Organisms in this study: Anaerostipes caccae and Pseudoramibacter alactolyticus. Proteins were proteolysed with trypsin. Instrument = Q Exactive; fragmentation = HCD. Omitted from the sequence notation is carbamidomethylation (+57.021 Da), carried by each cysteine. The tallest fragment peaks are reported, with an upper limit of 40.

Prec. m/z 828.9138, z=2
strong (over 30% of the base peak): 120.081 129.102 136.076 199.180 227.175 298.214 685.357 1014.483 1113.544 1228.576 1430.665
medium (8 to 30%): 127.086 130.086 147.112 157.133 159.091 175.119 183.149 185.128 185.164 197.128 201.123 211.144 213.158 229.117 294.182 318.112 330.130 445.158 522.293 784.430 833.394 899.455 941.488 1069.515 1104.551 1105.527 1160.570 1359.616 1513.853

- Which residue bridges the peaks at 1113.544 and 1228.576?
  The two peaks differ by 115.032; this matches aspartate (D), residue mass 115.027.

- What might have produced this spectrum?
  ILAMDVDDVYDLFK
Estimated probability: 99%
Alternatives: none

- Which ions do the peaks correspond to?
  120.081: Imm-F; 129.102: y1-H2O+; 130.086: y1-NH3+; 136.076: Imm-Y; 147.112: y1+; 157.133: internal LA-CO; 185.128: internal LA; 199.180: a2+; 201.123: internal DL-CO; 227.175: b2+; 229.117: internal DL; 294.182: y2+; 298.214: b3+; 318.112: internal AMD; 330.130: internal DVD; 445.158: internal DVDD; 522.293: y4+; 685.357: y5+; 784.430: y6+; 899.455: y7+; 1014.483: y8+; 1113.544: y9+; 1228.576: y10+; 1359.616: y11+; 1430.665: y12+

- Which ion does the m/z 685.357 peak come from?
  m/z 685.357 = y5+; the last 5 residues (YDLFK), charge 1+.

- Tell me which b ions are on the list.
  b2 and b3.

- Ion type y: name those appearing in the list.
  y1, y2, y4, y5, y6, y7, y8, y9, y10, y11 and y12.

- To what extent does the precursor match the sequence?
  We calculate m/z 828.9131, so the error is +0.8 ppm.